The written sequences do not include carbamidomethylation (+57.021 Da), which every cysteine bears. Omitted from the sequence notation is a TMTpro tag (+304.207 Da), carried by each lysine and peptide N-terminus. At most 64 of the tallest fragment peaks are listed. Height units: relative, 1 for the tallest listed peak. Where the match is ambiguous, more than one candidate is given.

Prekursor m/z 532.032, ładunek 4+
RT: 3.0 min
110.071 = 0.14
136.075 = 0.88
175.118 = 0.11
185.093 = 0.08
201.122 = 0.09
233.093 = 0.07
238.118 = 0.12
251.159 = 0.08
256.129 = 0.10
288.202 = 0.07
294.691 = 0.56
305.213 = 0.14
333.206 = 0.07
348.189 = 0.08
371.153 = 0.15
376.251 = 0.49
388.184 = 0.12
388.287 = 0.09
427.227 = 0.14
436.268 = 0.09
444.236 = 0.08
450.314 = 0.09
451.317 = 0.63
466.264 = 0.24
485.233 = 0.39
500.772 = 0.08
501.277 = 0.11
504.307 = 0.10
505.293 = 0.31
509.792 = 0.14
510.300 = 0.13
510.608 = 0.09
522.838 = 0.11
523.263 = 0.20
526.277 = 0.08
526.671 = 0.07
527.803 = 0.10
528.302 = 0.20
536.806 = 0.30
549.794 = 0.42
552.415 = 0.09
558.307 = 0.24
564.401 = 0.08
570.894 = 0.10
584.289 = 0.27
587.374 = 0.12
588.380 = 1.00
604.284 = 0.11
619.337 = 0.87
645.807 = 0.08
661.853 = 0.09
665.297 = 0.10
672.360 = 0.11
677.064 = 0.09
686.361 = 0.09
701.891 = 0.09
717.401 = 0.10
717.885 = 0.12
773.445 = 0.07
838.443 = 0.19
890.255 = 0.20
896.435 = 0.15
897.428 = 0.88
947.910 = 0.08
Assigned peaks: y_1 451.317 | y_2 588.380 | y_2²⁺ 294.691 | y_5²⁺ 466.264 | y_6²⁺ 509.792 | y_7²⁺ 558.307 | y_9²⁺ 672.360 | b_1 376.251 | b_2 505.293 | b_3 619.337 | b_5 897.428 | y_6-H2O²⁺ 500.772 | y_6-NH3²⁺ 501.277 | y_7-NH3²⁺ 549.794 | internal-PS 185.093 | internal-PSA-H2O 238.118 | internal-PSA 256.129 | internal-PSAD 371.153 | internal-PSADR[Deamidated]H 665.297 | imm. H 110.071 | imm. Y 136.075 | whole tag 305.213
Matches: {"AENYDIPSADR[Deamidated]HK": "leaning"}
Observed mass: 2124.099 Da

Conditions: The analysed material came from Homo sapiens. Sample conditions: run type: fraction series; material: spinal cord tissue; extract: high-pH reversed-phase peptide fraction; fraction: 56. Digestion: trypsin. Precursors were fragmented using HCD; instrument: Orbitrap Astral.